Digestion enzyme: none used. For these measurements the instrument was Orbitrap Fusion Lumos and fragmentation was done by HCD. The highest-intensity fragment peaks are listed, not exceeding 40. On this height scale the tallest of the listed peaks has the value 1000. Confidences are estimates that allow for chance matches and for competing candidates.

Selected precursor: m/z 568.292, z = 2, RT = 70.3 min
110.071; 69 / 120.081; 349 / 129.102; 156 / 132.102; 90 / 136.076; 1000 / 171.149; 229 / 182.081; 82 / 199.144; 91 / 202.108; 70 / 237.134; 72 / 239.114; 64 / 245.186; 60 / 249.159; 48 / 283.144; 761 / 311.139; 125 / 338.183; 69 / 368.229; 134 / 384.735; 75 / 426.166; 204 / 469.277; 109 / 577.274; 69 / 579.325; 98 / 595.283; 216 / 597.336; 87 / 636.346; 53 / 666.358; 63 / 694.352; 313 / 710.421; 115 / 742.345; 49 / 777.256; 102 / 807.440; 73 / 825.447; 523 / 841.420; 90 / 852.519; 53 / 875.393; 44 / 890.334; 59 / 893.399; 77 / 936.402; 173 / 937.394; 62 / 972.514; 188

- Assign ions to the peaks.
  132.102 y1
368.229 y3
469.277 y4
597.336 y5
710.421 y6
825.447 y7
972.514 y8
311.139 b2
426.166 b3
579.325 y5-H2O
807.440 y7-H2O
283.144 a2
237.134 internal HV
239.114 internal TH
338.183 internal THV
110.071 imm H
120.081 imm F
136.076 imm Y

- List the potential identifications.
  YFDLQTHVI
Probability: 0.99
Runners-up: nothing close